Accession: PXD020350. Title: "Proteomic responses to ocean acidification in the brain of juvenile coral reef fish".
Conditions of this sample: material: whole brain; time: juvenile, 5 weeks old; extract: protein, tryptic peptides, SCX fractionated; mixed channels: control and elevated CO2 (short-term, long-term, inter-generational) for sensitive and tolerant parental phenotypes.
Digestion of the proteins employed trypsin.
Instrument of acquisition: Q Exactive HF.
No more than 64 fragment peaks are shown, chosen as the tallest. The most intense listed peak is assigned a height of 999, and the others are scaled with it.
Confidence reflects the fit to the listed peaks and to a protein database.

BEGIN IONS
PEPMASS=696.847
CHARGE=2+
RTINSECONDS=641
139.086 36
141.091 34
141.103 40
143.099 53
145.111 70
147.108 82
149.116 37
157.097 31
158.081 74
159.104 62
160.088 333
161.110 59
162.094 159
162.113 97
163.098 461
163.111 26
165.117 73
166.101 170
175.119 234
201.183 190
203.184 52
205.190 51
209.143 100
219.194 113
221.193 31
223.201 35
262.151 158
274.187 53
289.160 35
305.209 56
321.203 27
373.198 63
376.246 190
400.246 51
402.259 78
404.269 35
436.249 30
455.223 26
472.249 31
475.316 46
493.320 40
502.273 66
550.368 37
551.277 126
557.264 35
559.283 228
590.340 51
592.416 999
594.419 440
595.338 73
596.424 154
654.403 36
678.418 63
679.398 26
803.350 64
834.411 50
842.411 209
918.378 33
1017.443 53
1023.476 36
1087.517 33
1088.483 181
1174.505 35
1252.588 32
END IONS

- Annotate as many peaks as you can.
  - y1, 175.12
- y4, 472.25
- y5, 559.28
- y7, 803.35
- y8, 918.38
- y9, 1017.44
- b1, 376.25
- b2, 475.32
- b3, 590.34
- b5, 834.41
- y4-NH3, 455.22
- intact tag, 305.21

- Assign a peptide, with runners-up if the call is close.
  {"[iTRAQ8plex]-AVDEDSPAER": "confident"}

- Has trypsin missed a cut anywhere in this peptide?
  No site was missed.